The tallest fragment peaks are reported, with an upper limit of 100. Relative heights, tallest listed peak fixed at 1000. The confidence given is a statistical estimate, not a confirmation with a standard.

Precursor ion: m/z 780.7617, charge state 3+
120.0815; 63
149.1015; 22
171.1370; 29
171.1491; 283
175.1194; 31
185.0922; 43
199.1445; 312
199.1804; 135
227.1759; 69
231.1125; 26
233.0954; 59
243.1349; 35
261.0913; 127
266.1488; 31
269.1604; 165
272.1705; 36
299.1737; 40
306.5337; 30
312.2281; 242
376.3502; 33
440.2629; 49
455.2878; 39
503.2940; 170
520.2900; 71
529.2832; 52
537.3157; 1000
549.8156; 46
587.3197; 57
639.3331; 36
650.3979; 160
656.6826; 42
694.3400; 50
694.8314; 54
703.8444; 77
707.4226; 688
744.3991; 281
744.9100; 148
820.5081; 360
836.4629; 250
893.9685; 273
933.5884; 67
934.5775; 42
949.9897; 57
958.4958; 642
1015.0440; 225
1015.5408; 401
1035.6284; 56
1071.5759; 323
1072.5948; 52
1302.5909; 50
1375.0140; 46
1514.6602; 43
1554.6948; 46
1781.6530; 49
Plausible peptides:
* VVLLEDLASQVGLRTQDTINR, 0.90
Formula: C100H174N30O34; Error: -7.5 ppm; Cleavages seen: 9 of 20; Source protein: DDRGK domain-containing protein 1 (DDRGK1, Q96HY6); Species: Homo sapiens
Ions assigned: a2 = 171.1491 | y1 = 175.1194 | b2 = 199.1445 | internal-LL-CO = 199.1804 | internal-LL = 227.1759 | internal-LE = 243.1349 | b3 = 312.2281 | internal-VLLE = 455.2878 | y4 = 503.2940 | y10^2+ = 587.3197 | y13^2+ = 744.3991 | y15^2+ = 836.4629 | y16^2+ = 893.9685 | y17-NH3^2+ = 949.9897 | y17^2+ = 958.4958 | y18^2+ = 1015.0440 | y18^2+ iso1 = 1015.5408 | y19^2+ = 1071.5759

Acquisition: Organism: Homo sapiens. Enzyme used for proteolysis: trypsin. Fragmented using HCD.